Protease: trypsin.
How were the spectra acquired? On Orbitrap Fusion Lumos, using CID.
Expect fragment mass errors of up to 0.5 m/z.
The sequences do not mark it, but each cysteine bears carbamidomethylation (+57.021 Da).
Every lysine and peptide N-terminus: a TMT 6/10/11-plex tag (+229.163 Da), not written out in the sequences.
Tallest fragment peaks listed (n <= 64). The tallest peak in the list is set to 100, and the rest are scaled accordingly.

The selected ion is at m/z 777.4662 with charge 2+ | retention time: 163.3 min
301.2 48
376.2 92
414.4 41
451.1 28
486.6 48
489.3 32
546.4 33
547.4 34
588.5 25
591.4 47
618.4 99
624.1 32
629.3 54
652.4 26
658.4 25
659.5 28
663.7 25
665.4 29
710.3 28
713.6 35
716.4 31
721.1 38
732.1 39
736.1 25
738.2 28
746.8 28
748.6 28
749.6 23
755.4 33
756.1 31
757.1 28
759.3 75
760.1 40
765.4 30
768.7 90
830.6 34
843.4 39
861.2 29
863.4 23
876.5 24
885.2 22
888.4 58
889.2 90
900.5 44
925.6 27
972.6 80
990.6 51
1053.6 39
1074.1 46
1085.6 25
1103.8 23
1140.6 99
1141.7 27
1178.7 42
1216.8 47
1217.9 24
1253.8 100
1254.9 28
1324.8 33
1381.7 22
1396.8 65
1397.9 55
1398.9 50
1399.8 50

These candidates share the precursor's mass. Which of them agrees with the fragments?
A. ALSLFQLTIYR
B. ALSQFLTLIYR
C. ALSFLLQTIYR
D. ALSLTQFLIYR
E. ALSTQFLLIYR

B
Number of matched b and y ions: 10 for A, 13 for B, 8 for C, 10 for D and 9 for E.

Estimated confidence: 0.99
Peak assignments: y10 1253.8, y9 1140.6, precursor-H2O++ 768.7, b7-H2O 972.6, b4 629.3, b7 990.6, b1 301.2, b9 1216.8, b2 414.4, y8 1053.6, y4-H2O 546.4, y5 665.4, y10 M+1 1254.9, y9 M+1 1141.7, y7 925.6, b8-H2O 1085.6, b9 M+1 1217.9